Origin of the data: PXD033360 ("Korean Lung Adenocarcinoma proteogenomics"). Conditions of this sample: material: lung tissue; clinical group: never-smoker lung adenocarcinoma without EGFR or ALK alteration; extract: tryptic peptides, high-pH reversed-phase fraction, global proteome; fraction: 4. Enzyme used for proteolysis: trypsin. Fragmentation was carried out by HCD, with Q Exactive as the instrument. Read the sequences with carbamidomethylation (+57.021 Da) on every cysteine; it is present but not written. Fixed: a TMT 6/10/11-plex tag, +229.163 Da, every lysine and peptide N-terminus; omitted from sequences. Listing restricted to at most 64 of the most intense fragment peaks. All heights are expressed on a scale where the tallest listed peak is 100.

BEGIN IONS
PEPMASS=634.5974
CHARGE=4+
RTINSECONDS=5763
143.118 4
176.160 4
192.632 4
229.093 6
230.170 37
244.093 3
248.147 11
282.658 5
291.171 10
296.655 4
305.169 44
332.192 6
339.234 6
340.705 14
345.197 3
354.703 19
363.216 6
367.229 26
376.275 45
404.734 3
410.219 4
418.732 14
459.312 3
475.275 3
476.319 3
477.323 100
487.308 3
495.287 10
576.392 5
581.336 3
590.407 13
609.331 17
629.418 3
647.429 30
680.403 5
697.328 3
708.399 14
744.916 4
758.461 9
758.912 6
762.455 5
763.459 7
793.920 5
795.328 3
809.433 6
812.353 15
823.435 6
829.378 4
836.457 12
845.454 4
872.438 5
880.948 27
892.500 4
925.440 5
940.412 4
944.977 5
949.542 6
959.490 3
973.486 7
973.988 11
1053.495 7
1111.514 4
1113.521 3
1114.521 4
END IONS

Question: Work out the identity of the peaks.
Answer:
y1: 376.275
y2: 477.323
y3: 590.407
y4: 647.429
y12++: 793.920
b1: 367.229
b2: 495.287
b2++: 248.147
b3: 609.331
b3++: 305.169
b4: 708.399
b4++: 354.703
b5: 836.457
b5++: 418.732
b6: 949.542
b6++: 475.275
b11++: 758.912
b12++: 823.435
b13++: 880.948
b14++: 944.977
b15++: 973.486
y2-H2O: 459.312
y4-H2O: 629.418
y5-NH3: 758.461
b3-NH3++: 296.655
b5-NH3++: 410.219
b13-NH3++: 872.438
a1: 339.234
a3: 581.336
a4: 680.403
int. DQ: 244.093
int. PREGQE: 697.328
intact tag: 230.170
b15++ M+1: 973.988

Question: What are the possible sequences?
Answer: HQNVQLPREGQEDQGLTK
Chance of being right: 0.99

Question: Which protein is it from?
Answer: Polypyrimidine tract-binding protein 1 (PTBP1, P26599), residues 437 to 454.

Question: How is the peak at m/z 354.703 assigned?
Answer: m/z 354.703 is assigned as b4++, that is, the first 4 residues (HQNV), charge 2+.